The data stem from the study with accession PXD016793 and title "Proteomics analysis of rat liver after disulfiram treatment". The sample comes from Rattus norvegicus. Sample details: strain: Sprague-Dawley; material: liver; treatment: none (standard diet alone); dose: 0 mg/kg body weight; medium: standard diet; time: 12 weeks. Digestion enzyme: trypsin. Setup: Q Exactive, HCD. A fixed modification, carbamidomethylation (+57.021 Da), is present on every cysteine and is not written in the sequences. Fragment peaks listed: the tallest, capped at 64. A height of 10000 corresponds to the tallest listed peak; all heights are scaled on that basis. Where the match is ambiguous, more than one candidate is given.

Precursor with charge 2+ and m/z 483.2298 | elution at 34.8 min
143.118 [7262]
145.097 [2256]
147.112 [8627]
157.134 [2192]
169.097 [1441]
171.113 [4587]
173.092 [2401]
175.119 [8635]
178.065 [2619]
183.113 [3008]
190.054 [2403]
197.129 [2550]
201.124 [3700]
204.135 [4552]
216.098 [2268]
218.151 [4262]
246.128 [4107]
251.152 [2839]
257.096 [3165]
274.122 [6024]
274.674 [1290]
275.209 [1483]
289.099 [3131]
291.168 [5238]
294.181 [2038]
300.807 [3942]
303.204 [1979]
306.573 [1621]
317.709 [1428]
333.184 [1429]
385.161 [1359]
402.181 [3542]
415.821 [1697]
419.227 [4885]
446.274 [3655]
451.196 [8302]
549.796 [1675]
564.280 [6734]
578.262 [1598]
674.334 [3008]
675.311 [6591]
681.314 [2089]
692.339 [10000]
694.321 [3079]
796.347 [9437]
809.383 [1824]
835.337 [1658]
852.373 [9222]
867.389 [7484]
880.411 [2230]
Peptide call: LCQLCSGK
Confidence in the match: 99%
Modifications: only the fixed ones | Formula: C38H68N12O13S2 | Explained intensity: 40% | Backbone bonds with an ion: 7 of 7 | Precursor neutral mass: 964.445 Da | Order not fixed by the main ion series: none
Assigned peaks:
ion	m/z
y1	147.112
y2	204.135
a2	246.128
b2	274.122
y3	291.168
b3	402.181
y4	451.196
y5	564.280
y6-H2O	674.334
y6-NH3	675.311
y6	692.339
y7-NH3	835.337
y7	852.373